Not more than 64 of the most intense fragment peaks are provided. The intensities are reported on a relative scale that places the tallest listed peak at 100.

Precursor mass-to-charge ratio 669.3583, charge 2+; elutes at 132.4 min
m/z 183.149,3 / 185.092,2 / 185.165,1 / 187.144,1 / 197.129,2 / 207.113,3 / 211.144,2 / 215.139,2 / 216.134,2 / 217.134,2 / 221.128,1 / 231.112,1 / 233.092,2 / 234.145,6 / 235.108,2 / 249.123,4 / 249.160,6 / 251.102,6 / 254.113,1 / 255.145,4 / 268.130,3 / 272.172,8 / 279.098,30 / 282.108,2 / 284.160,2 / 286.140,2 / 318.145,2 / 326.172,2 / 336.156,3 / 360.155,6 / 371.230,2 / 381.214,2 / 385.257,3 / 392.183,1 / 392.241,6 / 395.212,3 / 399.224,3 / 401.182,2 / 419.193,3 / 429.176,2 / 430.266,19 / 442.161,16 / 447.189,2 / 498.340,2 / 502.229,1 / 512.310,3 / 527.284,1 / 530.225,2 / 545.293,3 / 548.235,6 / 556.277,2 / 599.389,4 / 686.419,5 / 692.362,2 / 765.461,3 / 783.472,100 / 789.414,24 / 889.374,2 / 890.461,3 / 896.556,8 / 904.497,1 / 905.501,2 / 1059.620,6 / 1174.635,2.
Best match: YDYLPSTIIPR (very strong)
PTMs: none; Formula: C63H96N14O18; Monoisotopic mass: 1336.7027 Da; Precursor mass error: -0.5 ppm; Intensity explained: 63%; Backbone bonds with an ion: 8 of 10; Precursor neutral mass: 1336.702 Da
Matched peaks:
internal LP-CO	183.149
internal PS	185.092
internal TI-CO	187.144
internal TI-H2O	197.129
internal LP	211.144
internal TI	215.139
a2	251.102
y2-NH3	255.145
internal PST-H2O	268.130
y2	272.172
b2	279.098
internal PST	286.140
y3	385.257
internal DYL	392.183
y7(2+)	392.241
internal LPST	399.224
b3	442.161
y4	498.340
internal PSTII	512.310
y5	599.389
y6	686.419
y7-H2O	765.461
y7	783.472
y8	896.556
y9	1059.620

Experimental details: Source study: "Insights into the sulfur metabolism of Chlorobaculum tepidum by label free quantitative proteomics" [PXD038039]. The sample was taken from Chlorobaculum tepidum TLS. Recorded for this sample: material: whole cell lysate; time: 40 hours post incubation. The enzyme used for digestion was trypsin. Which fragmentation method? HCD.